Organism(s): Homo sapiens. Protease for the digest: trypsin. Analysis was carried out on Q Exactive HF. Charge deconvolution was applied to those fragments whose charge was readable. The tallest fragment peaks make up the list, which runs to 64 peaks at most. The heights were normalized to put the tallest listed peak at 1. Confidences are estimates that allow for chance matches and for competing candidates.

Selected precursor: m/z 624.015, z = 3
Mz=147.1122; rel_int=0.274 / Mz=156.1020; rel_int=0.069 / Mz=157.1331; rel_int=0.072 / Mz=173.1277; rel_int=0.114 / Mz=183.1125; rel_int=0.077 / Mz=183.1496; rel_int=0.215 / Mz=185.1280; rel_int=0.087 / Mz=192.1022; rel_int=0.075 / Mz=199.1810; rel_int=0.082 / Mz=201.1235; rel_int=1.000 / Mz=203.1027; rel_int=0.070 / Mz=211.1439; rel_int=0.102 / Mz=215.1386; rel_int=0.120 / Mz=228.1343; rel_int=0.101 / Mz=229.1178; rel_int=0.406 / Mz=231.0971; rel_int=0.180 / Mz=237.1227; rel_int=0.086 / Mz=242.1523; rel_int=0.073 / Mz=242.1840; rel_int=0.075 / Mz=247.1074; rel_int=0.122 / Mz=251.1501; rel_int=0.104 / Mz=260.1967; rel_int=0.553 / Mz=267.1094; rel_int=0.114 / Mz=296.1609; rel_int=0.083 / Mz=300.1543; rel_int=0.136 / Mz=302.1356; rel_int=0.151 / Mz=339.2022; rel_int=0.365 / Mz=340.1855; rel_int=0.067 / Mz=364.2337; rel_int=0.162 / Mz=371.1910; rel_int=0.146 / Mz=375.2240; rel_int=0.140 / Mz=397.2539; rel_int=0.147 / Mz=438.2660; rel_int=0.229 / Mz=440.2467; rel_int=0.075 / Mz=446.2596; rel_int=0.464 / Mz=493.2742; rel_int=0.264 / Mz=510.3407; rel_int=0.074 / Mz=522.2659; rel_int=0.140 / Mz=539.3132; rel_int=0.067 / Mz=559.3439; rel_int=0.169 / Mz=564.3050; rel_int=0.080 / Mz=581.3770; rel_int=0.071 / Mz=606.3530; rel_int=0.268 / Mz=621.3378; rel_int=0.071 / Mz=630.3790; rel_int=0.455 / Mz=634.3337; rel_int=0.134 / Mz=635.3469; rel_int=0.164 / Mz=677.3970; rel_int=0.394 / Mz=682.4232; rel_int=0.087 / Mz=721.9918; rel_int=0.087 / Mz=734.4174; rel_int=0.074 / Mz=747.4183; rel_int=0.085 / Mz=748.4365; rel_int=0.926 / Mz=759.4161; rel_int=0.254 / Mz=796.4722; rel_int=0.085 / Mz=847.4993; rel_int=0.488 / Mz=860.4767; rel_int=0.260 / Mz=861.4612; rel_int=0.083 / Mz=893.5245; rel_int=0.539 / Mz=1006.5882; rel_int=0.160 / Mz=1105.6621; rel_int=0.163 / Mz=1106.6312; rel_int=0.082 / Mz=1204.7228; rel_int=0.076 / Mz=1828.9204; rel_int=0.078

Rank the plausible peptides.
1) LIHELAAVYTEAIADIK (prob. 99%)

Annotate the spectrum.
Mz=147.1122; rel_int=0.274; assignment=y1 / Mz=156.1020; rel_int=0.069; assignment=unknown / Mz=157.1331; rel_int=0.072; assignment=int(LA-CO) / Mz=173.1277; rel_int=0.114; assignment=unknown / Mz=183.1125; rel_int=0.077; assignment=unknown / Mz=183.1496; rel_int=0.215; assignment=unknown / Mz=185.1280; rel_int=0.087; assignment=int(LA) / Mz=192.1022; rel_int=0.075; assignment=unknown / Mz=199.1810; rel_int=0.082; assignment=a2 / Mz=201.1235; rel_int=1.000; assignment=int(DI-CO) / Mz=203.1027; rel_int=0.070; assignment=int(TE-CO) / Mz=211.1439; rel_int=0.102; assignment=unknown / Mz=215.1386; rel_int=0.120; assignment=unknown / Mz=228.1343; rel_int=0.101; assignment=unknown / Mz=229.1178; rel_int=0.406; assignment=int(DI) / Mz=231.0971; rel_int=0.180; assignment=int(TE) / Mz=237.1227; rel_int=0.086; assignment=unknown / Mz=242.1523; rel_int=0.073; assignment=unknown / Mz=242.1840; rel_int=0.075; assignment=y2-H2O / Mz=247.1074; rel_int=0.122; assignment=unknown / Mz=251.1501; rel_int=0.104; assignment=int(IH) / Mz=260.1967; rel_int=0.553; assignment=y2 / Mz=267.1094; rel_int=0.114; assignment=int(HE) / Mz=296.1609; rel_int=0.083; assignment=unknown / Mz=300.1543; rel_int=0.136; assignment=int(IAD) / Mz=302.1356; rel_int=0.151; assignment=int(TEA) / Mz=339.2022; rel_int=0.365; assignment=b6++ / Mz=340.1855; rel_int=0.067; assignment=unknown / Mz=364.2337; rel_int=0.162; assignment=b3 / Mz=371.1910; rel_int=0.146; assignment=int(AIAD) / Mz=375.2240; rel_int=0.140; assignment=y3 / Mz=397.2539; rel_int=0.147; assignment=unknown / Mz=438.2660; rel_int=0.229; assignment=unknown / Mz=440.2467; rel_int=0.075; assignment=unknown / Mz=446.2596; rel_int=0.464; assignment=y4 / Mz=493.2742; rel_int=0.264; assignment=b4 / Mz=510.3407; rel_int=0.074; assignment=unknown / Mz=522.2659; rel_int=0.140; assignment=unknown / Mz=539.3132; rel_int=0.067; assignment=unknown / Mz=559.3439; rel_int=0.169; assignment=y5 / Mz=564.3050; rel_int=0.080; assignment=unknown / Mz=581.3770; rel_int=0.071; assignment=unknown / Mz=606.3530; rel_int=0.268; assignment=b5 / Mz=621.3378; rel_int=0.071; assignment=unknown / Mz=630.3790; rel_int=0.455; assignment=y6 / Mz=634.3337; rel_int=0.134; assignment=unknown / Mz=635.3469; rel_int=0.164; assignment=unknown / Mz=677.3970; rel_int=0.394; assignment=b6 / Mz=682.4232; rel_int=0.087; assignment=unknown / Mz=721.9918; rel_int=0.087; assignment=unknown / Mz=734.4174; rel_int=0.074; assignment=unknown / Mz=747.4183; rel_int=0.085; assignment=unknown / Mz=748.4365; rel_int=0.926; assignment=b7 / Mz=759.4161; rel_int=0.254; assignment=y7 / Mz=796.4722; rel_int=0.085; assignment=unknown / Mz=847.4993; rel_int=0.488; assignment=b8 / Mz=860.4767; rel_int=0.260; assignment=y8 / Mz=861.4612; rel_int=0.083; assignment=unknown / Mz=893.5245; rel_int=0.539; assignment=unknown / Mz=1006.5882; rel_int=0.160; assignment=unknown / Mz=1105.6621; rel_int=0.163; assignment=unknown / Mz=1106.6312; rel_int=0.082; assignment=unknown / Mz=1204.7228; rel_int=0.076; assignment=unknown / Mz=1828.9204; rel_int=0.078; assignment=unknown

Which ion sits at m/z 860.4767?
The peak at m/z 860.4767 is the ion y8, which here means the last 8 residues (TEAIADIK), charge 1+.

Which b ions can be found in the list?
b3, b4, b5, b6, b7 and b8.